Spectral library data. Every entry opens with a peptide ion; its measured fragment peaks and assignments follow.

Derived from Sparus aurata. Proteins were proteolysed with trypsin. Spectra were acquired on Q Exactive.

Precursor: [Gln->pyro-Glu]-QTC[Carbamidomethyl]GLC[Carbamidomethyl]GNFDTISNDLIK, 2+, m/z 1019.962
143.117(33) (int GL-28)
147.112(214) (y1)
169.132(33)
171.112(43) (int GL)
175.118(57)
185.091(33) (a2)
187.143(43)
195.075(56) (b2-18)
197.127(37)
201.122(51) (int IS)
213.086(61) (b2)
218.058(83) (int C[Carbamidomethyl]G)
240.132(35)
243.132(46)
260.195(130) (y2)
264.096(116)
282.107(129)
303.147(32)
311.133(83)
317.107(132) (int SND)
329.090(77)
331.141(93) (int C[Carbamidomethyl]GL)
332.101(113) (int C[Carbamidomethyl]GN)
339.128(765)
343.160(47) (int NDL)
355.105(160) (b3-18)
373.116(176) (b3)
373.279(88) (y3)
390.199(43)
400.228(66)
412.126(37) (b4-18)
430.137(999) (b4)
430.187(125)
432.135(40)
459.220(40)
479.167(60) (int C[Carbamidomethyl]GNF)
488.306(90) (y4)
515.226(210) (a5)
530.257(48)
543.220(337) (b5)
543.275(38)
560.248(49)
577.169(43)
594.191(43)
602.347(115) (y5)
612.240(47)
618.333(36)
689.379(590) (y6)
703.252(55) (b6)
802.462(147) (y7)
903.510(161) (y8)
941.443(135)
944.494(36)
1092.579(71)
1156.036(37)
1162.574(33)
1165.604(170) (y10)
1275.617(46)
1279.648(89) (y11)
1319.644(74) (y12-17)
1336.668(355) (y12)
1479.676(108) (y13-17)
1496.697(260) (y13)
1518.728(110)
Conf.: near certain